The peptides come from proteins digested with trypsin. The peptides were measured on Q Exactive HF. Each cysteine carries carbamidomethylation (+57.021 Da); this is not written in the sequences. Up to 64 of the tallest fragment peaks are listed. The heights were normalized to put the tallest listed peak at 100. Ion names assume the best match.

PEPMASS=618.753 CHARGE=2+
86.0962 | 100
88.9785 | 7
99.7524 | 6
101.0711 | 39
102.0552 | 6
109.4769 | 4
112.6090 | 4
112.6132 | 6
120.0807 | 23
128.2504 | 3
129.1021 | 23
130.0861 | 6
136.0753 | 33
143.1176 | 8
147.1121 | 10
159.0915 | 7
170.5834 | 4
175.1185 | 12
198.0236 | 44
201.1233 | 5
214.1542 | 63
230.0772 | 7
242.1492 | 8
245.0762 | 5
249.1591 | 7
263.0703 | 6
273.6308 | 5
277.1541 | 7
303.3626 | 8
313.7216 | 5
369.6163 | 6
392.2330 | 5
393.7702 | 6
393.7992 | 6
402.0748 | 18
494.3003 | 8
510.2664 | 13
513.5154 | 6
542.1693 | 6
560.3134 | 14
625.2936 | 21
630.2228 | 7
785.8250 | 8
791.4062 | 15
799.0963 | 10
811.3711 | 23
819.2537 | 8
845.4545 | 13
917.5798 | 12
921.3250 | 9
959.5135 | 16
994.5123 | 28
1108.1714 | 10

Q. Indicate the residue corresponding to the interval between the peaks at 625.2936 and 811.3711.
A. The spacing comes out at 186.0775. That corresponds to tryptophan (W), residue mass 186.0793.

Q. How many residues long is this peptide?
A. The peptide is 9 residues long.

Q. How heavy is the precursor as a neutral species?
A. Take the m/z, subtract 1.00728, multiply what remains by 2, and you get 1235.491 Da.

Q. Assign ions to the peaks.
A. y1 +R = 175.1185; y4 +SFT = 510.2664; y5 +D = 625.2936; y6 +W = 811.3711; b2 +M(+15.99)D = 263.0703; F immonium = 120.0807; Y immonium = 136.0753; W immonium = 159.0915

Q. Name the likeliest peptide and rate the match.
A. M(+15.99)DYWDSFTR
Confidence: 99%

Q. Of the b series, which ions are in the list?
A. b2.

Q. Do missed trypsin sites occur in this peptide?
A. Zero missed sites.

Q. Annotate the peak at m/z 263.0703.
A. The ion b2 gives the peak at m/z 263.0703; it corresponds to the first 2 residues (MD), charge 1+.

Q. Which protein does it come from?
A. 1-phosphatidylinositol-5-phosphate 4-kinase (A0A5K4FBY6), residues 99 to 107 (not unique: other genes encoding it, 7).